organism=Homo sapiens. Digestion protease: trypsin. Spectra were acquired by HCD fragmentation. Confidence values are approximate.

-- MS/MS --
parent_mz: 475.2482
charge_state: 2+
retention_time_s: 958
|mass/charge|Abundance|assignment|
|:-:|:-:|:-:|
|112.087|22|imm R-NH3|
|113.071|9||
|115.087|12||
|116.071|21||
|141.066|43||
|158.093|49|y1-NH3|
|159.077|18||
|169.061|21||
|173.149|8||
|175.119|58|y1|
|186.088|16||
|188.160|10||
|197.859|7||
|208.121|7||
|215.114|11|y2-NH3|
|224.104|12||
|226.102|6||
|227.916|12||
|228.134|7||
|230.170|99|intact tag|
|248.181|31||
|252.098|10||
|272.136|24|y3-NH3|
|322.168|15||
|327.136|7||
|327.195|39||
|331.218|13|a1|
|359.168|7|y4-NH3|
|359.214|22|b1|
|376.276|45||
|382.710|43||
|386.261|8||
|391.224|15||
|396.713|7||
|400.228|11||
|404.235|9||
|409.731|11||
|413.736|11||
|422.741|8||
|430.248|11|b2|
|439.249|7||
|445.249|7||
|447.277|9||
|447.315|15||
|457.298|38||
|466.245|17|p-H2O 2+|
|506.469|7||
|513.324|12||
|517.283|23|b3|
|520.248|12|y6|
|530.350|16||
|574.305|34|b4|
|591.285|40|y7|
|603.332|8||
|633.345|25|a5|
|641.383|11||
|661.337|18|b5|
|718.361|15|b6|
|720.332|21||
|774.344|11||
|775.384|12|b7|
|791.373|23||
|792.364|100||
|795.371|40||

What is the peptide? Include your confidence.
[+229.1629]-EASGSGGR
ID confidence: firm, 99%

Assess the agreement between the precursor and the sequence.
The error is -1.0 ppm relative to the theoretical m/z of 475.2487.

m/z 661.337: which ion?
The ion b5 gives the peak at m/z 661.337; it corresponds to the first 5 residues (EASGS), charge 1+.

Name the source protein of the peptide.
NF-kappa-B-activating protein (NKAP, Q8N5F7), residues 13 to 20.

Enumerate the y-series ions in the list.
y1, y6 and y7.